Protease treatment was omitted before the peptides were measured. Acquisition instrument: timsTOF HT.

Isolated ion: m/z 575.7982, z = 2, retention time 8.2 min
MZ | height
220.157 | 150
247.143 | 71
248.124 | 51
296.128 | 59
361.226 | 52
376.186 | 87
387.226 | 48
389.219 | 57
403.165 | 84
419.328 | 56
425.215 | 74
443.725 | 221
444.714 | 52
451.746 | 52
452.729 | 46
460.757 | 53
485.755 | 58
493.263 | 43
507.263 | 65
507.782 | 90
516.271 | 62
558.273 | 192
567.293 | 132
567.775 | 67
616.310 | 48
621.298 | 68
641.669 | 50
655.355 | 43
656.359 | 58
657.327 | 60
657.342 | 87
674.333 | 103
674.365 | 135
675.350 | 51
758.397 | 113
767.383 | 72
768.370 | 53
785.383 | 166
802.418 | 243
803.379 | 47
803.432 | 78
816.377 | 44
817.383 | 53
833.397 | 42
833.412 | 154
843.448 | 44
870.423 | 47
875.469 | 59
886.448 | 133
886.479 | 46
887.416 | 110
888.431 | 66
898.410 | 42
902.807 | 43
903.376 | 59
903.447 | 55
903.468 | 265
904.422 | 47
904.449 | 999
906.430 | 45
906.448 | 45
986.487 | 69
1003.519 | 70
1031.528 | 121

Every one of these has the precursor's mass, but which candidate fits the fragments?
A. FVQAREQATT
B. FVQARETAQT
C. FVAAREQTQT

C: FVAAREQTQT.

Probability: 0.99
What each peak is: 247.143 = b2 | 248.124 = y2 | 361.226 = a4 | 389.219 = b4 | 443.725 = b8-NH3++ | 452.729 = y8++ | 493.263 = y9-H2O++ | 507.263 = b9-H2O++ | 516.271 = b9++ | 656.359 = b6-H2O | 657.342 = b6-NH3 | 674.365 = b6 | 802.418 = b7 | 816.377 = y7-NH3 | 833.412 = y7 | 875.469 = a8 | 886.448 = b8-NH3 | 887.416 = y8-NH3 | 903.468 = b8 | 904.449 = y8 | 986.487 = y9-NH3 | 1003.519 = y9 | 1031.528 = b9